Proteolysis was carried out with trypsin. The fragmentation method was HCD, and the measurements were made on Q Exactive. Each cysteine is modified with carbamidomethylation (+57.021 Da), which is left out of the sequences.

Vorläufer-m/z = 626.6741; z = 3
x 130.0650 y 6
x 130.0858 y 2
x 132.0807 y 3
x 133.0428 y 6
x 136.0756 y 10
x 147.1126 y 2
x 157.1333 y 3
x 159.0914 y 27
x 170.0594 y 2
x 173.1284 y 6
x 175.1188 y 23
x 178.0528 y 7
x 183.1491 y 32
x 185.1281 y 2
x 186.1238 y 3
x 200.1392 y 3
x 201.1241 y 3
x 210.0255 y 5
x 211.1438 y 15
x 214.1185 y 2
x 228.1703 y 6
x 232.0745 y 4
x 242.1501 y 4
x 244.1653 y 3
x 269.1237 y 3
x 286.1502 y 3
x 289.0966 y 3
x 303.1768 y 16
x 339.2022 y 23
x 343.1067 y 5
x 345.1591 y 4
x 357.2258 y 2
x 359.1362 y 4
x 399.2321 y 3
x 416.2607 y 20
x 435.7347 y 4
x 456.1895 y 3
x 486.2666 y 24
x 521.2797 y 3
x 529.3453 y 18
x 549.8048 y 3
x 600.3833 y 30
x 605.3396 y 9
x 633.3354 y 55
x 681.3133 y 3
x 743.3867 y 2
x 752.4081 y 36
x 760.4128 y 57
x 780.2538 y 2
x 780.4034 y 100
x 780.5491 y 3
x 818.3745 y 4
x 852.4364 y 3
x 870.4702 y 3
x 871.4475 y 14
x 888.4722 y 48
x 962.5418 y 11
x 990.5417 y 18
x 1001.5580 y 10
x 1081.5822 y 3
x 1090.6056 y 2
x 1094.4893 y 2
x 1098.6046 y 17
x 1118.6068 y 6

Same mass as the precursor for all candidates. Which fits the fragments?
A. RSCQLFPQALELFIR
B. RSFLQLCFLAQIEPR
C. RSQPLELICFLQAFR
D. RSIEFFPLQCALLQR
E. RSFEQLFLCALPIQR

The answer is D.

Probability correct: 0.99
Annotation:
  780.4034 b6
  760.4128 y6
  633.3354 b5
  888.4722 y7
  752.4081 a6
  183.1491 internal PL-28
  600.3833 y5
  486.2666 b4
  175.1188 y1
  339.2022 internal PLQ
  416.2607 y3
  529.3453 y4
  990.5417 b8
  1098.6046 y9
  303.1768 y2
  211.1438 internal PL
  871.4475 y7-17
  962.5418 a8
  1001.5580 y8
  605.3396 a5
  1118.6068 b9
  133.0428 imm. C(cam)
  173.1284 internal SI-28
  232.0745 internal CA
  345.1591 internal CAL
  242.1501 internal LQ
  286.1502 y2-17
  399.2321 y3-17
  289.0966 internal QC
  201.1241 internal SI
  1081.5822 y9-17
  549.8048 y9^2+
  157.1333 internal AL-28
  743.3867 y6-17
  1090.6056 a9
  357.2258 b3
  185.1281 internal AL